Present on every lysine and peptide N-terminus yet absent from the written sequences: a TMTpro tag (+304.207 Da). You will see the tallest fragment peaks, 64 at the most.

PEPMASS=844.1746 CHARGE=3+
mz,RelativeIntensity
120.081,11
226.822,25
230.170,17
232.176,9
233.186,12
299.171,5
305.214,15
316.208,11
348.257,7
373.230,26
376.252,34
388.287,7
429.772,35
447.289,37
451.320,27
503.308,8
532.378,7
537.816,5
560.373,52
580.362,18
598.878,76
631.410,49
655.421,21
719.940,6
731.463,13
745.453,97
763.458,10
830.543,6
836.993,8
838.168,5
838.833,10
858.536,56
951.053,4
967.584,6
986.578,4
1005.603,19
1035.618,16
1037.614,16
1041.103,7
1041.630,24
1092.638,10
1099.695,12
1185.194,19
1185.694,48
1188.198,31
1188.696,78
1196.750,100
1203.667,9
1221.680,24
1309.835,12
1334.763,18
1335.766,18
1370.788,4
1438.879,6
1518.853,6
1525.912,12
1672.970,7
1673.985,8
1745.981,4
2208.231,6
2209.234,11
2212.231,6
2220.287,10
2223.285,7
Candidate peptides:
1. AALANLFSELPSKEK [uncertain]
2. AALANIFSELPSKEK [outside chance]
The sequence fits with Ile and with Leu.
Observed mass: 2529.502 Da
Matched peaks under the best match:
451.320  y1+
580.362  y2+
1099.695  y4+
1196.750  y5+
598.878  y5++
1309.835  y6+
655.421  y6++
1438.879  y7+
719.940  y7++
1525.912  y8+
763.458  y8++
1672.970  y9+
836.993  y9++
376.252  b1+
447.289  b2+
560.373  b3+
631.410  b4+
745.453  b5+
858.536  b6+
1005.603  b7+
1092.638  b8+
1221.680  b9+
1334.763  b10+
1518.853  b12+
1203.667  b9-H2O+
348.257  a1+
532.378  a3+
830.543  a6+
838.168  precursor-H2O+++
299.171  internal-LAN
120.081  immonium F
305.214  tag ion
1335.766  b10+ isotope
1673.985  y9+ isotope

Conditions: Protease used: trypsin. The peptides were measured on Orbitrap Fusion Lumos.